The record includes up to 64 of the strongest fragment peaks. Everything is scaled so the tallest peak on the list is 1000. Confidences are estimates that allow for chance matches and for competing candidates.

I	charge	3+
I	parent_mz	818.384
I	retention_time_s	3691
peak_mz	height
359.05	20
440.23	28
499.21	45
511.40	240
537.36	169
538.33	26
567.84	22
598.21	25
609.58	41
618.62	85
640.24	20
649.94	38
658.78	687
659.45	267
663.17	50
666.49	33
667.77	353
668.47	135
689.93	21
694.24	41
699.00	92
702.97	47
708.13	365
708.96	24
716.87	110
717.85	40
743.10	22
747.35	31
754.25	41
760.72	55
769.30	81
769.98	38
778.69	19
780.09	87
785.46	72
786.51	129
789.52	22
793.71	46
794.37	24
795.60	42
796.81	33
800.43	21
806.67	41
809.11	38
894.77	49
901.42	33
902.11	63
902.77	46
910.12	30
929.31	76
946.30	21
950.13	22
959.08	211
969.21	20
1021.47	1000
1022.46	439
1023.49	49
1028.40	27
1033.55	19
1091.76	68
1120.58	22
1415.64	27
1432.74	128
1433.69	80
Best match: RSDSAPPS[+79.9663]PVSATVPEEEPPAPR (confidence 40%) or RSDS[+79.9663]APPSPVSATVPEEEPPAPR (confidence 35%) or RS[+79.9663]DSAPPSPVSATVPEEEPPAPR (confidence 15%) or RSDSAPPSPVS[+79.9663]ATVPEEEPPAPR (confidence 10%)
The doubt is over which residue is modified.
Neutral mass: 2452.130 Da
Assignments under the best match:
440.23  y4
499.21  b5-H2O
511.40  y9^2+
537.36  y5
538.33  y5 isotope
567.84  b12-H3PO4^2+
618.62  b13-H3PO4^2+
658.78  b13-H2O^2+ or b13-NH3^2+
666.49  y6
667.77  b13^2+ or b14-H3PO4^2+
708.13  b14-H2O^2+
795.60  y7
910.12  b18-H3PO4^2+
959.08  b18^2+
1021.47  y9
1022.46  y9 isotope
1120.58  y10
1432.74  b14
1433.69  b14 isotope

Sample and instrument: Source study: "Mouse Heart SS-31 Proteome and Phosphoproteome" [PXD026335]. Sample species: Mus musculus. Sample details: material: heart; extract: phosphopeptide enrichment (Fe-IMAC); method: LTQ Orbitrap Velos, CID ion trap MS/MS. enzyme=trypsin. Fragmentation: CID. MS2 resolution: low (0.5 m/z tolerance).